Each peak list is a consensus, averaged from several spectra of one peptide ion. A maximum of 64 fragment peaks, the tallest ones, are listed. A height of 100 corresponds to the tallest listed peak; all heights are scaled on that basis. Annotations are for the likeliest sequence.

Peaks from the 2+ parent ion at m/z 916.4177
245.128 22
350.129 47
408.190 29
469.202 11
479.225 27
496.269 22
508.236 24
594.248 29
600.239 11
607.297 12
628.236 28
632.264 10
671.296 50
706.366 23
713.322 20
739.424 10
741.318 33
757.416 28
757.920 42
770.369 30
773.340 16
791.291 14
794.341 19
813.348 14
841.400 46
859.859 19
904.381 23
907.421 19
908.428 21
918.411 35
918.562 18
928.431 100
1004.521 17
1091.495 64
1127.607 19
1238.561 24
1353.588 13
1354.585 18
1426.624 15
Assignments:
y4	508.236
y5 +Y	671.296
y6 +V	770.369
y7 +A	841.400
y8 +S	928.431
y9 +Y	1091.495
y10 +F	1238.561
y11 +D	1353.588
y13^2 +YA	794.341
y14^2 +M	859.859
b2 +IM	245.128
b3 +Y	408.190
b4 +A	479.225
b5 +D	594.248
b6 +F	741.318
b7 +Y	904.381
y5-CH4SO	607.297
y6-CH4SO	706.366
a6	713.322
int YAD	350.129
int FYSA	469.202
y11+i	1354.585
Interpretation: IMYADFYSAVYDM(ox)VK (almost certain, 99%)
Elemental formula: C85H122N16O25S2
Theoretical neutral mass: 1830.8208 Da
Bond coverage: 11 of 14
Order not shown by the fragments: D12-K15

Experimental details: Taxonomy: Zea mays. The technique used to fragment the peptides was CID.